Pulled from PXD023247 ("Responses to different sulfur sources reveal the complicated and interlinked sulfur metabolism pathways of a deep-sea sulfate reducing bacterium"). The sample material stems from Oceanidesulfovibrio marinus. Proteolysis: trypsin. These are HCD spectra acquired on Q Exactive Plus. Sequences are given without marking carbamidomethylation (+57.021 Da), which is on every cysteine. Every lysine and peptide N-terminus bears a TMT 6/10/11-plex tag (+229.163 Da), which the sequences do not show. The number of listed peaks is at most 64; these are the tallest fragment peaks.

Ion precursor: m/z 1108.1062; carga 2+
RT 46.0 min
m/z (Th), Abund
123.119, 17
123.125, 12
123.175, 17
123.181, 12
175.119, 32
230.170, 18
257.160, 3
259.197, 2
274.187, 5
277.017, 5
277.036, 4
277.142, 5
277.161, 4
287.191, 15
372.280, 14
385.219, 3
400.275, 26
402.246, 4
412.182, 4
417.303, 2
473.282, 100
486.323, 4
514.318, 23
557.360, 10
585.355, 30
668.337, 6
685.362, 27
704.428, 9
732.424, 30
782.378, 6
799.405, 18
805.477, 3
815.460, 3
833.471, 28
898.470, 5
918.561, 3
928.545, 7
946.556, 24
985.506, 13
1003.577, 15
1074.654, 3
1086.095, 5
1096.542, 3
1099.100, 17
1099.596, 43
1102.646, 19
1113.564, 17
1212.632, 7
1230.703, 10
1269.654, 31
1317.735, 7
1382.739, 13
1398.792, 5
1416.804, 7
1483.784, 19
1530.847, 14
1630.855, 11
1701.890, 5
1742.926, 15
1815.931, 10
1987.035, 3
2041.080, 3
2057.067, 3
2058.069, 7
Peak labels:
| m/z | ion |
|---|---|
| 175.12 | y1 |
| 230.17 | tag ion |
| 257.16 | y2-NH3 |
| 259.20 | a1 |
| 274.19 | y2 |
| 287.19 | b1 |
| 372.28 | a2 |
| 385.22 | y3-NH3 |
| 400.28 | b2 |
| 402.25 | y3 |
| 412.18 | int(PDAQ) |
| 473.28 | y4 |
| 486.32 | a3 |
| 514.32 | b3 |
| 557.36 | a4 |
| 585.36 | b4 |
| 668.34 | y6-NH3 |
| 685.36 | y6 |
| 704.43 | a5 |
| 732.42 | b5 |
| 782.38 | y7-NH3 |
| 799.41 | y7 |
| 805.48 | a6 |
| 815.46 | b6-H2O |
| 833.47 | b6 |
| 898.47 | y8 |
| 918.56 | a7 |
| 928.55 | b7-H2O |
| 946.56 | b7 |
| 985.51 | y9 |
| 1003.58 | b8 |
| 1074.65 | a9 |
| 1096.54 | y10-NH3 |
| 1099.10 | precursor-H2O²⁺ |
| 1099.60 | precursor-NH3²⁺ |
| 1102.65 | b9 |
| 1113.56 | y10 |
| 1212.63 | y11 |
| 1230.70 | b10 |
| 1269.65 | y12 |
| 1317.74 | b11 |
| 1382.74 | y13 |
| 1398.79 | b12-H2O |
| 1416.80 | b12 |
| 1483.78 | y14 |
| 1530.85 | b13 |
| 1630.86 | y15 |
| 1701.89 | y16 |
| 1742.93 | b15 |
| 1815.93 | y17 |
| 2041.08 | b18 |
Candidate: GINAFTLGVQSVNPDAQVR
Estimated probability: 0.99
Molecular formula: C94[13C]4H160N27[15N]O30; Intensity explained: 88%; Cleavages seen: 17 of 18; Protein match: BMP family ABC transporter substrate-binding protein (DQK91_01575, A0A6P1ZQ49); Location: 166-184